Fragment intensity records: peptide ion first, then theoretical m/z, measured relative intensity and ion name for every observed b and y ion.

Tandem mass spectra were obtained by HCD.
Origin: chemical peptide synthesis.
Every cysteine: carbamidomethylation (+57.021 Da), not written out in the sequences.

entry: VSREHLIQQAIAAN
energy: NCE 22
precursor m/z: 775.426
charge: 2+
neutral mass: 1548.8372
|| m/z (Th) || norm. int. || ion ||
|| 133.061 || 7 || y1+ ||
|| 204.098 || 5 || y2+ ||
|| 275.135 || 7 || y3+ ||
|| 343.209 || 1 || b3+ ||
|| 388.219 || 6 || y4+ ||
|| 459.256 || 4 || y5+ ||
|| 472.251 || 2 || b4+ ||
|| 482.272 || 1 || b8++ ||
|| 546.301 || 7 || b9++ ||
|| 581.820 || 54 || b10++ ||
|| 587.315 || 4 || y6+ ||
|| 609.310 || 4 || b5+ ||
|| 638.362 || 71 || b11++ ||
|| 673.881 || 100 || b12++ ||
|| 682.376 || 1 || y12++ ||
|| 709.399 || 97 || b13++ ||
|| 715.373 || 9 || y7+ ||
|| 722.394 || 8 || b6+ ||
|| 828.457 || 3 || y8+ ||
|| 835.478 || 15 || b7+ ||
|| 963.537 || 6 || b8+ ||
|| 1078.600 || 1 || y10+ ||
|| 1091.596 || 4 || b9+ ||
|| 1162.633 || 6 || b10+ ||
|| 1275.717 || 8 || b11+ ||
|| 1346.754 || 2 || b12+ ||

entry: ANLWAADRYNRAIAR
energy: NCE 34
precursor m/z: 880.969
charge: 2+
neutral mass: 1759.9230
|| m/z (Th) || norm. int. || ion ||
|| 175.119 || 43 || y1+ ||
|| 186.087 || 55 || b2+ ||
|| 246.156 || 7 || y2+ ||
|| 299.171 || 39 || b3+ ||
|| 359.240 || 5 || y3+ ||
|| 430.277 || 15 || y4+ ||
|| 432.246 || 21 || y7++ ||
|| 485.251 || 15 || b4+ ||
|| 510.297 || 100 || y8++ ||
|| 556.288 || 12 || b5+ ||
|| 666.334 || 17 || b11++ ||
|| 701.852 || 5 || b12++ ||
|| 793.913 || 79 || b14++ ||
|| 898.453 || 9 || b8+ ||
|| 1175.559 || 7 || b10+ ||
|| 1586.819 || 7 || b14+ ||

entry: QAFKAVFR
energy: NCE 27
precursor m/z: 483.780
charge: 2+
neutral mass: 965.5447
|| m/z (Th) || norm. int. || ion ||
|| 175.119 || 2 || y1+ ||
|| 200.103 || 3 || b2+ ||
|| 310.698 || 2 || y5++ ||
|| 322.187 || 2 || y2+ ||
|| 323.190 || 1 || b6++ ||
|| 347.171 || 2 || b3+ ||
|| 384.232 || 4 || y6++ ||
|| 419.750 || 3 || y7++ ||
|| 421.256 || 4 || y3+ ||
|| 475.266 || 100 || b4+ ||
|| 492.293 || 13 || y4+ ||
|| 546.303 || 1 || b5+ ||
|| 620.388 || 5 || y5+ ||
|| 645.372 || 1 || b6+ ||
|| 767.456 || 10 || y6+ ||
|| 792.440 || 1 || b7+ ||
|| 838.493 || 1 || y7+ ||

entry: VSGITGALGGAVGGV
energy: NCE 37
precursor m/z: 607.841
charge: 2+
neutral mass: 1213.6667
|| m/z (Th) || norm. int. || ion ||
|| 118.086 || 100 || y1+ ||
|| 175.108 || 79 || y2+ ||
|| 187.108 || 17 || b2+ ||
|| 232.129 || 48 || y3+ ||
|| 244.129 || 14 || b3+ ||
|| 331.198 || 17 || y4+ ||
|| 357.213 || 5 || b4+ ||
|| 458.261 || 6 || b5+ ||
|| 459.256 || 13 || y6+ ||
|| 515.282 || 5 || b6+ ||
|| 516.278 || 5 || y7+ ||
|| 586.320 || 24 || b7+ ||
|| 629.362 || 4 || y8+ ||
|| 699.404 || 9 || b8+ ||
|| 756.425 || 6 || b9+ ||
|| 813.446 || 17 || b10+ ||
|| 884.484 || 16 || b11+ ||

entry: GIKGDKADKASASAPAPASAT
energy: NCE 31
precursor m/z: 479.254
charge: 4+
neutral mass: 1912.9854
|| m/z (Th) || norm. int. || ion ||
|| 120.066 || 62 || y1+ ||
|| 171.113 || 5 || b2+ ||
|| 191.103 || 12 || y2+ ||
|| 278.135 || 1 || y3+ ||
|| 299.208 || 1 || b3+ ||
|| 335.698 || 1 || b7++ ||
|| 356.229 || 2 || b4+ ||
|| 381.544 || 2 || b12+++ ||
|| 393.211 || 3 || b8++ ||
|| 410.554 || 2 || b13+++ ||
|| 434.233 || 11 || b14+++ ||
|| 446.225 || 6 || y5+ ||
|| 457.259 || 8 || b9++ ||
|| 466.584 || 23 || b15+++ ||
|| 471.256 || 28 || b5+ ||
|| 490.263 || 19 || b16+++ ||
|| 492.777 || 3 || b10++ ||
|| 522.614 || 9 || b17+++ ||
|| 536.293 || 5 || b11++ ||
|| 546.293 || 3 || b18+++ ||
|| 571.812 || 11 || b12++ ||
|| 575.304 || 2 || b19+++ ||
|| 599.351 || 5 || b6+ ||
|| 614.314 || 5 || y7+ ||
|| 615.328 || 15 || b13++ ||
|| 650.846 || 75 || b14++ ||
|| 670.388 || 6 || b7+ ||
|| 699.373 || 13 || b15++ ||
|| 734.891 || 100 || b16++ ||
|| 785.415 || 3 || b8+ ||
|| 818.936 || 7 || b18++ ||
|| 984.547 || 2 || b10+ ||
|| 1142.616 || 2 || b12+ ||
|| 1300.686 || 2 || b14+ ||

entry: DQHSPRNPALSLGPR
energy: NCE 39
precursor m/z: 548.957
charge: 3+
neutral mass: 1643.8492
|| m/z (Th) || norm. int. || ion ||
|| 175.119 || 30 || y1+ ||
|| 244.093 || 8 || b2+ ||
|| 272.172 || 7 || y2+ ||
|| 329.193 || 22 || y3+ ||
|| 361.172 || 2 || b6++ ||
|| 381.152 || 19 || b3+ ||
|| 405.745 || 3 || y8++ ||
|| 418.194 || 8 || b7++ ||
|| 442.277 || 16 || y4+ ||
|| 466.720 || 8 || b8++ ||
|| 468.184 || 7 || b4+ ||
|| 502.239 || 8 || b9++ ||
|| 529.309 || 49 || y5+ ||
|| 540.817 || 6 || y10++ ||
|| 589.344 || 71 || y11++ ||
|| 602.297 || 3 || b11++ ||
|| 632.860 || 100 || y12++ ||
|| 642.393 || 51 || y6+ ||
|| 701.389 || 60 || y13++ ||
|| 713.430 || 11 || y7+ ||
|| 810.483 || 35 || y8+ ||
|| 835.381 || 9 || b7+ ||
|| 924.526 || 17 || y9+ ||
|| 1003.470 || 2 || b9+ ||